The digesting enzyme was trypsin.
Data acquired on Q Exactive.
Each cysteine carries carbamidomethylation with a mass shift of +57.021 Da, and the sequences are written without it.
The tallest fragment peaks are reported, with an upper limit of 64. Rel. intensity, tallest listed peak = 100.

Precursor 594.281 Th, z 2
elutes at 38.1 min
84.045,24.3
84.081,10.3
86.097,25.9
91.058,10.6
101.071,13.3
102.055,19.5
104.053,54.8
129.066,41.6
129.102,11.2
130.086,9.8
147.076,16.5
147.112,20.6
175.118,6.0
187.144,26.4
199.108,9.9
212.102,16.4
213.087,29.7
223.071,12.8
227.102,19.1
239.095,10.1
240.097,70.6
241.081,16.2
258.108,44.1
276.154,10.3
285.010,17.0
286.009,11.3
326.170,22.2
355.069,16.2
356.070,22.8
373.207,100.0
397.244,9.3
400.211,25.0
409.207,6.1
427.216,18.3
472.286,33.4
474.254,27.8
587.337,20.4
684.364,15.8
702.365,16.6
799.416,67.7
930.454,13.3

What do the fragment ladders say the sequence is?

With m/z 594.281 and charge 2+, the precursor has a neutral mass of 1186.547 Da.

From a start of water plus a proton (19.018), the y ions read from the C-terminal end:
y1 147.112: +128.094 = K
y2 276.154: +129.042 = E
y3 373.207: +97.053 = P
y4 474.254: +101.047 = T
y5 587.337: +113.083 = L/I
y6 702.365: +115.028 = D
y7 799.416: +97.051 = P
y8 930.454: +131.038 = M
Gap from the last y ion to MH+: 257.10 = a gap consistent with A + W, or C(+57.02) + P, or E + Q

That gives [gap 257.10]MPDLTPEK; these steps do not settle the rest. Each L may be isoleucine.

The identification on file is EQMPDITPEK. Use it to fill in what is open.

257.10 = EQ (calculated 257.101)
The whole peptide comes to 1186.554 Da, against 1186.547 measured.

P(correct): 99%
Fragment assignments: 84.045 immonium E-H2O | 84.081 immonium K-NH3 | 86.097 immonium L/I | 101.071 immonium Q | 102.055 a1 | 104.053 immonium M | 129.102 y1-H2O | 130.086 y1-NH3 | 147.112 y1 | 199.108 int TP | 213.087 int PD | 227.102 int PE | 240.097 b2-H2O | 241.081 b2-NH3 | 258.108 b2 | 276.154 y2 | 326.170 int PDI | 373.207 y3 | 400.211 y7++ | 427.216 int PDIT | 474.254 y4 | 587.337 y5 | 702.365 y6 | 799.416 y7 | 930.454 y8